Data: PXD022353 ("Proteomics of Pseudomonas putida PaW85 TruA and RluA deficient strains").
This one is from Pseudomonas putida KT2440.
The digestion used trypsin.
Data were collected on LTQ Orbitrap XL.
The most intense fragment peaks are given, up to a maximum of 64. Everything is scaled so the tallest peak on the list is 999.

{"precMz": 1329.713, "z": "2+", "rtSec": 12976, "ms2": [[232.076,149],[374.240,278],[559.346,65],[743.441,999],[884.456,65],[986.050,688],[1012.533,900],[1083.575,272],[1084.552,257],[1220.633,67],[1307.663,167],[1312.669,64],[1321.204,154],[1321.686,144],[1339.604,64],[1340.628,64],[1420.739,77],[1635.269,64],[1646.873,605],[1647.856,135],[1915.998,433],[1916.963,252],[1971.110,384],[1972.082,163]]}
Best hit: STELAGEPIVQILSHAPGN(+0.98)GQAIGGLK
Probability: 0.90
Mods: deamidation on N19; Formula: C116H192N32O39; Calculated monoisotopic mass: 2657.4024 Da; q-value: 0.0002; From protein: Phosphoglucomutase (pgm, Q88GY7); Residues: 471-497; Species: Pseudomonas putida; Neutral mass: 2657.411 Da
Identified fragments: 743.441 = y8+, 1012.533 = y11+, 986.050 = y20++, 1646.873 = b16+, 1915.998 = b19+, 1971.110 = y20+, 374.240 = y4+, 1083.575 = y12+, 1307.663 = y14+, 1321.204 = precursor-NH3++, 1420.739 = y15+, 1220.633 = y13+